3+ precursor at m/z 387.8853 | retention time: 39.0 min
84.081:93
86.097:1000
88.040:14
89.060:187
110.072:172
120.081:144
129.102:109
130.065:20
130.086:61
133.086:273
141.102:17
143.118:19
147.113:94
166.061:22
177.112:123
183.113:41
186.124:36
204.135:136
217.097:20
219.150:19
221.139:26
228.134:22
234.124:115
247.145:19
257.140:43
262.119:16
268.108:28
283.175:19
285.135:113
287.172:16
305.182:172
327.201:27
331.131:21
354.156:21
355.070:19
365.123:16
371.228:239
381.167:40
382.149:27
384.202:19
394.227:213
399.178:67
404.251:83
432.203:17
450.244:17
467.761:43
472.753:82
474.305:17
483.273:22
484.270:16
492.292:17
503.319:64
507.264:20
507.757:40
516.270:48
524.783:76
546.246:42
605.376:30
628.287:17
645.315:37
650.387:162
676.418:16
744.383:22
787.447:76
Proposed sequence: INFHFVVTGK
Posterior probability: 0.99
Modified residues: none; Precursor mass error: -0.1 ppm; Protein match: OsmC family protein (H16_A0481, Q0KEE0); Position in protein: 91-100; Organism: Cupriavidus necator; Measured neutral mass: 1160.634 Da; Order not fixed by the main ion series: none
Peaks accounted for:
ion	m/z
imm. L/I	86.097
y7^2+	394.227
y3	305.182
imm. H	110.072
y6	650.387
imm. F	120.081
y2	204.135
internal NF-CO	234.124
internal FH	285.135
y1-H2O	129.102
y1	147.113
imm. K-NH3	84.081
y4	404.251
y7	787.447
y9^2+	524.783
internal NFH	399.178
y5	503.319
y1-NH3	130.086
y9-NH3^2+	516.270
internal FH-CO	257.140
y8^2+	467.761
internal NFHF	546.246
y2-H2O	186.124
b2	228.134
internal HFVV	483.273
internal FV	247.145
internal FV-CO	219.150
internal HFV	384.202
internal FHF	432.203
y3-H2O	287.172
internal NF	262.119

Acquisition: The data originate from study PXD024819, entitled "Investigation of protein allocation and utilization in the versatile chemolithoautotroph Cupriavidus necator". The material is from Cupriavidus necator H16. The sample: strain: H16 (DSM 428); genome: GCA_000009285.2; material: whole cells; setting: chemostat steady state; medium: minimal medium, ammonium limitation (fructose carbon source); dilution rate: 0.25 per hour. The digest was prepared with trypsin. The measurements used Q Exactive HF as the mass spectrometer and HCD for fragmentation.